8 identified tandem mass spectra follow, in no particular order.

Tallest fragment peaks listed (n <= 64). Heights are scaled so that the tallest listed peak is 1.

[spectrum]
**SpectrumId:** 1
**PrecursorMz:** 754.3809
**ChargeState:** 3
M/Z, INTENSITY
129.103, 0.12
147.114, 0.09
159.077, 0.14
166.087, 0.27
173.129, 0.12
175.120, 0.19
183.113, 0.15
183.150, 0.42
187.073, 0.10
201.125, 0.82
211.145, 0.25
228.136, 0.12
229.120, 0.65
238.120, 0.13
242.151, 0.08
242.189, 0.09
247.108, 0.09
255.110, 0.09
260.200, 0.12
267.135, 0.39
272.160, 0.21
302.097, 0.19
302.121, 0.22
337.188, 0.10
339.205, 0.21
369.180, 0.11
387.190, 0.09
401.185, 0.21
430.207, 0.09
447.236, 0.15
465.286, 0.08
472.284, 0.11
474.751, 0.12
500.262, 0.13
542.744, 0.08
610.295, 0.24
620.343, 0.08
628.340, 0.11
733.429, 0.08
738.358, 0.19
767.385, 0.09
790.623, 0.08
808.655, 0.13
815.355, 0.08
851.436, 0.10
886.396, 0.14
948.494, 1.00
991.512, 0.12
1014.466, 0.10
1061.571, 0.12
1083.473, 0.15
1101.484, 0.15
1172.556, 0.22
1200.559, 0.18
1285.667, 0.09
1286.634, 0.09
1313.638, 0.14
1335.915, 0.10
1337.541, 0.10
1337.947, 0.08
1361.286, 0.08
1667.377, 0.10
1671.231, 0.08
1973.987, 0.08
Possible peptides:
* ADDLDREAQSVIPLQYGTNR (0.99)
Precursor mass error: +5.5 ppm
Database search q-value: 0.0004
Matched peaks:
a2 159.077
y1 175.120
b2 187.073
b3 302.097
internal PLQ 339.205
y4-NH3 430.207
y4 447.236
y8 2+ 474.751
y5 610.295
y6 738.358
b7 815.355
y7 851.436
b8 886.396
y8 948.494
b9 1014.466
y9 1061.571
b10-H2O 1083.473
b10 1101.484
a11 1172.556
b11 1200.559
b12 1313.638

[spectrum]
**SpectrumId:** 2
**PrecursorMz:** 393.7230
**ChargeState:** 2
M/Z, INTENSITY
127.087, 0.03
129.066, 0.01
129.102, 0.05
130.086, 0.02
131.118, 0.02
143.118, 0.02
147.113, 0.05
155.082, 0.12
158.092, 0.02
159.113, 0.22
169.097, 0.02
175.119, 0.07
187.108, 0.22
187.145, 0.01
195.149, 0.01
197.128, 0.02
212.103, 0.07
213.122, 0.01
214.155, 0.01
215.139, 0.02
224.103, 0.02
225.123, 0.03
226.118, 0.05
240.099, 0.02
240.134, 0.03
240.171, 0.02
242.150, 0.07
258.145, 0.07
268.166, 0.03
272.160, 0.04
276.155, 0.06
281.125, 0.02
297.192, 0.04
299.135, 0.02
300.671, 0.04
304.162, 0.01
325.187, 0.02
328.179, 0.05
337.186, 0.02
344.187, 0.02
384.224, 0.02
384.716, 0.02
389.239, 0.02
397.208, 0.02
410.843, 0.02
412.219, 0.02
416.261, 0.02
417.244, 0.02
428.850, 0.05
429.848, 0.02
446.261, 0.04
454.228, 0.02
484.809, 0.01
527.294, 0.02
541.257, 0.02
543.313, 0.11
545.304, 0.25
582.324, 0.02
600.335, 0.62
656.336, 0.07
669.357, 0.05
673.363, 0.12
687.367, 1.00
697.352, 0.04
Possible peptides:
* VSGPGLEK (0.99)
Precursor mass error: +4.0 ppm
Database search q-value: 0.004
Matched peaks:
internal GP-CO 127.087
y1-H2O 129.102
y1-NH3 130.086
y1 147.113
internal GP 155.082
a2 159.113
b2-H2O 169.097
b2 187.108
internal GPG 212.103
b3-H2O 226.118
y2-H2O 258.145
internal PGL 268.166
y5 2+ 272.160
y2 276.155
internal SGPG 299.135
y6 2+ 300.671
internal GPGL 325.187
y7 2+ 344.187
precursor-H2O 2+ 384.716
y3 389.239
internal PGLE 397.208
y4 446.261
y5 543.313
y6-H2O 582.324
y6 600.335
y7-H2O 669.357
y7 687.367

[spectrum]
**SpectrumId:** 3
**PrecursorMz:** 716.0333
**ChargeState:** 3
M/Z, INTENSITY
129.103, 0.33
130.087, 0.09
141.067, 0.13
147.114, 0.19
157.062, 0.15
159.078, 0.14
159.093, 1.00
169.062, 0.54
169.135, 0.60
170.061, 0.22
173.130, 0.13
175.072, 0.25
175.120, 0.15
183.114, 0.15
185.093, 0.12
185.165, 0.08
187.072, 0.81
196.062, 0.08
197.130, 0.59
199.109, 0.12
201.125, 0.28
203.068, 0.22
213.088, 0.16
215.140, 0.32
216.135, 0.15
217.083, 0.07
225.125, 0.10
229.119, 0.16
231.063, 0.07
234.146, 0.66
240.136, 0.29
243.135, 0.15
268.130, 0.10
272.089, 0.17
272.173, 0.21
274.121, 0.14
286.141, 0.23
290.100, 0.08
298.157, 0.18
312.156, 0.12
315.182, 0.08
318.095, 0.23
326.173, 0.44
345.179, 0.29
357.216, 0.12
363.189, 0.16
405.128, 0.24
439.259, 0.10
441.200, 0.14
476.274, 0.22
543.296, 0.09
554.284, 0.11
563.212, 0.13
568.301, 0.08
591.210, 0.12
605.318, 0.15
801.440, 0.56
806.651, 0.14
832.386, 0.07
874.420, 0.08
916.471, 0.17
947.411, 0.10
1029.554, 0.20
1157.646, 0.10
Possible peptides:
* EGVLSSDDWKLDPVELESK (0.99)
Precursor mass error: +14.1 ppm
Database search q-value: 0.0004
Matched peaks:
y1-H2O 129.103
y1-NH3 130.087
y1 147.114
internal SS-H2O 157.062
a2 159.078
immonium W 159.093
b2-H2O 169.062
internal PV-CO 169.135
internal LS-CO 173.130
internal SS 175.072
internal LS-H2O 183.114
internal DP-CO 185.093
b2 187.072
internal PV 197.130
internal LS 201.125
internal SD 203.068
internal DP 213.088
internal EL-CO 215.140
y2-H2O 216.135
internal ES 217.083
internal EL-H2O 225.125
internal LD 229.119
internal DD 231.063
y2 234.146
internal EL 243.135
b3-H2O 268.130
internal SSD-H2O 272.089
b3 286.141
internal SSD 290.100
internal DPV 312.156
internal WK 315.182
internal SDD 318.095
internal LDP 326.173
y3-H2O 345.179
internal KLD 357.216
y3 363.189
internal SSDD 405.128
internal PVEL 439.259
internal DPVE 441.200
y4 476.274
internal DWKL 543.296
internal PVELE 568.301
y5 605.318
y7 801.440
y15 2+ 874.420
y8 916.471
y9 1029.554
y10 1157.646

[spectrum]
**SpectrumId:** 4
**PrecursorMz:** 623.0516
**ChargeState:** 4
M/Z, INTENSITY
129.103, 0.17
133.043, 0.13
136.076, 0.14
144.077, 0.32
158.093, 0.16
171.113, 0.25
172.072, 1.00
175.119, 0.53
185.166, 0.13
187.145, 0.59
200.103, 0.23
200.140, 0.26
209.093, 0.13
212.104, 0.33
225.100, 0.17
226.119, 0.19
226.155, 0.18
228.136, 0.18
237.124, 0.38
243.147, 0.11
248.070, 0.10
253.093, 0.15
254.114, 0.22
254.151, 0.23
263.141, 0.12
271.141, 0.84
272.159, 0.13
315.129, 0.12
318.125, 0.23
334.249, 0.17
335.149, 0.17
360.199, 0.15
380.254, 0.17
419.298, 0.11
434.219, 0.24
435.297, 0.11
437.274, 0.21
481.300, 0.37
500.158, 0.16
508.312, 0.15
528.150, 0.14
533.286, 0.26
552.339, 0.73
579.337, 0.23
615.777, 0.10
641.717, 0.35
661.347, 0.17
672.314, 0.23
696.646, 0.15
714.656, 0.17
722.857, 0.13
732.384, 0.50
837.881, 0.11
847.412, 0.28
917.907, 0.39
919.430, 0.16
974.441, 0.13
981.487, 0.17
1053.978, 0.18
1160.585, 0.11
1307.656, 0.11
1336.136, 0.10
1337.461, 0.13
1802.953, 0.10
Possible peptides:
* NGVLGTIC[Carbamidomethyl]DDHFNKADAQVVC[Carbamidomethyl]R (0.99)
Precursor mass error: +7.5 ppm
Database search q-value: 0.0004
Matched peaks:
immonium C(cam) 133.043
a2 144.077
y1-NH3 158.093
internal LG 171.113
b2 172.072
y1 175.119
internal AQ 200.103
internal KA 200.140
internal DH-CO 225.100
internal QV 228.136
a3 243.147
internal DH 253.093
b3-NH3 254.114
internal LGT-H2O 254.151
b3 271.141
internal LGT 272.159
internal DAQ 315.129
y2-NH3 318.125
y2 335.149
y3 434.219
internal C[Carbamidomethyl]DDH 528.150
y4 533.286
y5 661.347
y12 2+ 722.857
y6 732.384
y14 2+ 837.881
y7 847.412
y15 2+ 917.907
y16 2+ 974.441
y10 1160.585
y11 1307.656

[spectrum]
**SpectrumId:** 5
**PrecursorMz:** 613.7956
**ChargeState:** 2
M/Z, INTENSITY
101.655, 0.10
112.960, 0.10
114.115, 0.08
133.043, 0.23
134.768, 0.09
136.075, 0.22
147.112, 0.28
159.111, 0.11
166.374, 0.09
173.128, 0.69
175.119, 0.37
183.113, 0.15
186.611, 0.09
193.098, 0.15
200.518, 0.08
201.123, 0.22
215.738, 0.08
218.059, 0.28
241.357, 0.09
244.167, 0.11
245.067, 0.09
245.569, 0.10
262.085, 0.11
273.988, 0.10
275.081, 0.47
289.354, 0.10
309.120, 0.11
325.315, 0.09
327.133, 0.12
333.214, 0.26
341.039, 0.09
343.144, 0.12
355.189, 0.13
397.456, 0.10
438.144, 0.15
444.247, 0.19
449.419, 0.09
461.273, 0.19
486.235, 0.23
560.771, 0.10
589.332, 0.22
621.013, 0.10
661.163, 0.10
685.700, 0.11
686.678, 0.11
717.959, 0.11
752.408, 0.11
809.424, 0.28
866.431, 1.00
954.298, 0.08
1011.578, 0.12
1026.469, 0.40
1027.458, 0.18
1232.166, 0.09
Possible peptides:
* VTC[Carbamidomethyl]GGYQQSVK (0.99)
Precursor mass error: +0.4 ppm
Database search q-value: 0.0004
Matched peaks:
immonium C(cam) 133.043
immonium Y 136.075
y1 147.112
a2 173.128
b2-H2O 183.113
b2 201.123
internal C[Carbamidomethyl]G 218.059
internal TC[Carbamidomethyl] 262.085
internal C[Carbamidomethyl]GG 275.081
y3 333.214
b3-H2O 343.144
internal C[Carbamidomethyl]GGY 438.144
y4-NH3 444.247
y4 461.273
y5 589.332
y6 752.408
y7 809.424
y8 866.431
y9 1026.469

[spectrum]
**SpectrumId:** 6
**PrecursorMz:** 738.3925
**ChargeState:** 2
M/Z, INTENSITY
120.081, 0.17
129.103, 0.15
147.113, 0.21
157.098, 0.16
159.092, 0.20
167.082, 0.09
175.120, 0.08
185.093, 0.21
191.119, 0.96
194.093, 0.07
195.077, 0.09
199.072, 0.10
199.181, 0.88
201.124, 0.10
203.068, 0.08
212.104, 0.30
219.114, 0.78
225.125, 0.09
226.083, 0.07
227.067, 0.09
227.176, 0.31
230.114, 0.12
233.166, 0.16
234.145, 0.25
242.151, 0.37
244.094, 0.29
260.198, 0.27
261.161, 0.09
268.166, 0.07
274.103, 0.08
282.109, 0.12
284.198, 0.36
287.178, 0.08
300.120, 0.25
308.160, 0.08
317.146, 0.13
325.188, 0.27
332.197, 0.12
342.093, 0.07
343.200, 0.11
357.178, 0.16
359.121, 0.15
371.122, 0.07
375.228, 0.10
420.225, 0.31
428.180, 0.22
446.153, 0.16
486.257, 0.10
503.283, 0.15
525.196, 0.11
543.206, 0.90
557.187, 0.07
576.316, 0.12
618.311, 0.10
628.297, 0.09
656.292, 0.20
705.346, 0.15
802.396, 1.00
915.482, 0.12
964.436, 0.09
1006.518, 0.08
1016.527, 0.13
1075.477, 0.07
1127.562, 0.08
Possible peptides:
* AFIQTLPSDQDIK (0.99)
Precursor mass error: +2.5 ppm
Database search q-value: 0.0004
Matched peaks:
immonium F 120.081
y1-H2O 129.103
y1 147.113
a2 191.119
b2 219.114
y2 260.198
internal PSD-H2O 282.109
internal PSD 300.120
internal IQT-H2O 325.188
b3 332.197
internal IQT 343.200
internal QDI 357.178
internal DQD 359.121
y3 375.228
internal PSDQ 428.180
internal SDQD 446.153
y4-NH3 486.257
y4 503.283
internal PSDQD 543.206
y5 618.311
internal PSDQDI 656.292
y6 705.346
y7 802.396
y8 915.482
y9 1016.527
y10-NH3 1127.562

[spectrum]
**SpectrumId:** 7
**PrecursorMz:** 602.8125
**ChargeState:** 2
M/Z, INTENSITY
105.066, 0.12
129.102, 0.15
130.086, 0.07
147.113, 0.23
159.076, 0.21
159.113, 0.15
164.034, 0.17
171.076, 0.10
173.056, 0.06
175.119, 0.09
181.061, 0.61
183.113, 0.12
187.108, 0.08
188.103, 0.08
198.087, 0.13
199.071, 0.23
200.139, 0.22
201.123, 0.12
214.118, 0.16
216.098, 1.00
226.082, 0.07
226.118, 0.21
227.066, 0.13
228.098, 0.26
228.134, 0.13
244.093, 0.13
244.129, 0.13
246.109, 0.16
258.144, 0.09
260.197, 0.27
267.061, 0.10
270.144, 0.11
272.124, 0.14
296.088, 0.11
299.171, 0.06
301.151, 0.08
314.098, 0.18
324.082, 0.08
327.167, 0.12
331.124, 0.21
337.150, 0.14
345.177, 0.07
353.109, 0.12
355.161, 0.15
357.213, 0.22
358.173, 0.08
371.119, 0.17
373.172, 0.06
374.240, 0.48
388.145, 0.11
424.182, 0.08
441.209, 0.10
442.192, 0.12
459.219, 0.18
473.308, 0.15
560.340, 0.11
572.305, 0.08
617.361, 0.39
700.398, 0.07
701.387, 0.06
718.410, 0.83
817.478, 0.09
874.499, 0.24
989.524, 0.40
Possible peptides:
* SQDGVTGSVNLK (0.99)
Precursor mass error: +0.8 ppm
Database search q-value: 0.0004
Matched peaks:
y1-H2O 129.102
y1-NH3 130.086
y1 147.113
internal TG 159.076
internal SV-CO 159.113
internal DG 173.056
internal VT-H2O 183.113
internal SV 187.108
a2 188.103
b2-H2O 198.087
b2-NH3 199.071
internal NL-CO 200.139
internal VT 201.123
internal VN 214.118
b2 216.098
internal GSV-H2O 226.118
internal TGS-H2O 228.098
internal NL 228.134
internal QD 244.093
internal GSV 244.129
internal TGS 246.109
internal GVT 258.144
y2 260.197
internal DGV 272.124
internal SVN 301.151
b3-NH3 314.098
b3 331.124
internal VTGS 345.177
y3-NH3 357.213
internal GSVN 358.173
b4-NH3 371.119
internal DGVT 373.172
y3 374.240
b4 388.145
y4 473.308
y5 560.340
y6 617.361
y7-H2O 700.398
y7-NH3 701.387
y7 718.410
y8 817.478
y9 874.499
y10 989.524

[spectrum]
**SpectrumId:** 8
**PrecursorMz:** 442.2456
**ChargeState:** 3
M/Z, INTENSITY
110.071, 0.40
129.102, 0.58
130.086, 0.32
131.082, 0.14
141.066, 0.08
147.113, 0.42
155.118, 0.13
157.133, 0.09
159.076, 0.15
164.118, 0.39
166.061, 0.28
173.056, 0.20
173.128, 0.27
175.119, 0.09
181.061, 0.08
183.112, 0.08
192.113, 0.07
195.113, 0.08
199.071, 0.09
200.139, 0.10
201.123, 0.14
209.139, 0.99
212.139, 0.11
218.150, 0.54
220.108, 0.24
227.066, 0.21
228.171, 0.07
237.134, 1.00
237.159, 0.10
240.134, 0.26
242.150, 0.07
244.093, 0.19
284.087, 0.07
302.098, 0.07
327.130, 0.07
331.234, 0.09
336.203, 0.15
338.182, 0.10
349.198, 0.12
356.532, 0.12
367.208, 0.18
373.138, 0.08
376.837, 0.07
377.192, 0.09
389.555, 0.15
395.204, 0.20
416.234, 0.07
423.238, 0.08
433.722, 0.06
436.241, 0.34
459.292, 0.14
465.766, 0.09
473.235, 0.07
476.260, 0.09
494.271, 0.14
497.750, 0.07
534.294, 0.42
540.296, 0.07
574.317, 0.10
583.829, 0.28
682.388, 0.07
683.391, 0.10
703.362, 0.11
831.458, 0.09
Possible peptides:
* GTVHVKEDGAIAK (0.99)
Precursor mass error: +0.2 ppm
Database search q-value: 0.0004
Matched peaks:
immonium H 110.071
y1-H2O 129.102
y1-NH3 130.086
a2 131.082
b2-H2O 141.066
y1 147.113
b2 159.076
internal DG 173.056
y2-H2O 200.139
y2-NH3 201.123
internal VH-CO 209.139
y2 218.150
internal VK 228.171
internal VH 237.134
b3-H2O 240.134
internal GAI 242.150
internal DGA 244.093
internal EDG-H2O 284.087
internal EDG 302.098
y3 331.234
internal VHV 336.203
internal TVH 338.182
y10 3+ 356.532
a4 367.208
internal EDGA 373.138
b4-H2O 377.192
y11 3+ 389.555
b4 395.204
y8 2+ 416.234
y12 3+ 423.238
b8 2+ 433.722
precursor-H2O 3+ 436.241
y5 459.292
y9 2+ 465.766
b5-H2O 476.260
b5 494.271
b10 2+ 497.750
y10 2+ 534.294
y6 574.317
y11 2+ 583.829
y7 703.362
y8 831.458

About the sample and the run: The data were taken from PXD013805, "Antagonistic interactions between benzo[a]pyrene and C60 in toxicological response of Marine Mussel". Taxonomy: Mytilus galloprovincialis. Digestive gland homogenised in RIPA buffer; 100 µg protein digested by FASP with trypsin, STAGE-tip cleanup; nano RSLC separation, positive ESI on Orbitrap Velos Pro, data-dependent top-10 CID, label-free. The sample: material: digestive gland. Protein digestion was performed with trypsin. Data were collected on LTQ Orbitrap Velos.